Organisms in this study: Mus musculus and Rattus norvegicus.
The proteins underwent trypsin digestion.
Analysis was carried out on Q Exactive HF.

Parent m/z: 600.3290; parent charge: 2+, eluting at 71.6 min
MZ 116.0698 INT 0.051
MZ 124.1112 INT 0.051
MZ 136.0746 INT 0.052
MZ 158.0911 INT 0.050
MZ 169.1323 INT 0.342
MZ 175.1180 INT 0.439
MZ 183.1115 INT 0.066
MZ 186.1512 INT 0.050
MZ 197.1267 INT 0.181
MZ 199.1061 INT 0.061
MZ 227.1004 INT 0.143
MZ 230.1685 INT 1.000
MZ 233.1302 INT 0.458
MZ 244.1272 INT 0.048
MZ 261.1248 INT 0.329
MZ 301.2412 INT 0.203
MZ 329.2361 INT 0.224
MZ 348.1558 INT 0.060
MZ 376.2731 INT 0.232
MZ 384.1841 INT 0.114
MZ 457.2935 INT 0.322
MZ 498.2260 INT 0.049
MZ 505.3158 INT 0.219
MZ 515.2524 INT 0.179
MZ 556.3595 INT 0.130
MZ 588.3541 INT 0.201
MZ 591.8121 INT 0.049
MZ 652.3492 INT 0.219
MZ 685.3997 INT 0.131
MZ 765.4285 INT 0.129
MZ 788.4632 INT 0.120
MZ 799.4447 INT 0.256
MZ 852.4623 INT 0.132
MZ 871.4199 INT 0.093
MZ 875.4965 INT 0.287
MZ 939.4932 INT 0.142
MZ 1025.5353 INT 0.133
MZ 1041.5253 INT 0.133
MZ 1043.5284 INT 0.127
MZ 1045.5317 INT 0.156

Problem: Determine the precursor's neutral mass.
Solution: It comes to 1198.643 Da, via (m/z − 1.00728) × 2.

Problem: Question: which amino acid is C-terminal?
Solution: Residue: arginine (R).

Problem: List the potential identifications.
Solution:
#1 [+229.1629]-VQVENPER: 99%

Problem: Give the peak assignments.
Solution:
mz,ion
158.0911,y1-17
175.1180,y1
230.1685,whole tag
301.2412,a1
329.2361,b1
384.1841,y3-17
457.2935,b2
498.2260,y4-17
515.2524,y4
556.3595,b3
591.8121,p-17^2
685.3997,b4
799.4447,b5
871.4199,y7
1025.5353,b7